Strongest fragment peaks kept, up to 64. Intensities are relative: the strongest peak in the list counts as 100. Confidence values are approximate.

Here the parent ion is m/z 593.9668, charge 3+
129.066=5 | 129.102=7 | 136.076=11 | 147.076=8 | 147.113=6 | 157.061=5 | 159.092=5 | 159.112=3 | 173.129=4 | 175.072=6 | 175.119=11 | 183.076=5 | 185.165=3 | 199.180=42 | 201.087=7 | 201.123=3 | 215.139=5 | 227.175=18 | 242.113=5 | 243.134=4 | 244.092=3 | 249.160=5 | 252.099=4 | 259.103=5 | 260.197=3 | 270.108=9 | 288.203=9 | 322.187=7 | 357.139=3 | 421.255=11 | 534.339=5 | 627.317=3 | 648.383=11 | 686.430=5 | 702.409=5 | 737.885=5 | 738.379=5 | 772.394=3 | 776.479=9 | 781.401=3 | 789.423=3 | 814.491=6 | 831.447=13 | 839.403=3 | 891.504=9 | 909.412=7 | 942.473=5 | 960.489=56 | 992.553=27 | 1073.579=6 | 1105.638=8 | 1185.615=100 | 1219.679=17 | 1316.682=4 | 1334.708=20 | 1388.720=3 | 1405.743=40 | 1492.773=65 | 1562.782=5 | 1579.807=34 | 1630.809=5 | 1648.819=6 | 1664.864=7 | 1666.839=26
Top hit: [Acetyl]-ASSSADNLTDKNIVFR
Reliability: confident
Close rivals: none close
Mods: acetylation on the N-terminus
Explained intensity: 50%
Cleavages seen: 15 of 15
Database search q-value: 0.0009
Annotated peaks:
- 147.076: internal SS-CO
- 157.061: internal SS-H2O
- 175.072: internal SS
- 175.119: y1+
- 183.076: b2-H2O+
- 201.087: b2+
- 215.139: internal LT
- 270.108: b3-H2O+
- 322.187: y2+
- 357.139: b4-H2O+
- 421.255: y3+
- 534.339: y4+
- 648.383: y5+
- 737.885: y13-H2O++
- 738.379: y13-NH3++
- 776.479: y6+
- 781.401: y14-H2O++
- 891.504: y7+
- 992.553: y8+
- 1105.638: y9+
- 1219.679: y10+
- 1334.708: y11+
- 1388.720: y12-NH3+
- 1405.743: y12+
- 1492.773: y13+
- 1562.782: y14-NH3+
- 1579.807: y14+
- 1648.819: y15-H2O+
- 1666.839: y15+

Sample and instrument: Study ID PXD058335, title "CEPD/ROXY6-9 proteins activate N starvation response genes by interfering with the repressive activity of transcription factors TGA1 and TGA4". Derived from Arabidopsis thaliana. Experimental condition: strain: Col-0; material: root; treatment: biotin 150 µM, 1 h; extract: streptavidin pull-down of biotinylated proteins. Digestion was done with trypsin. Source instrument: Q Exactive HF. Charge deconvolution was applied to those fragments whose charge was readable.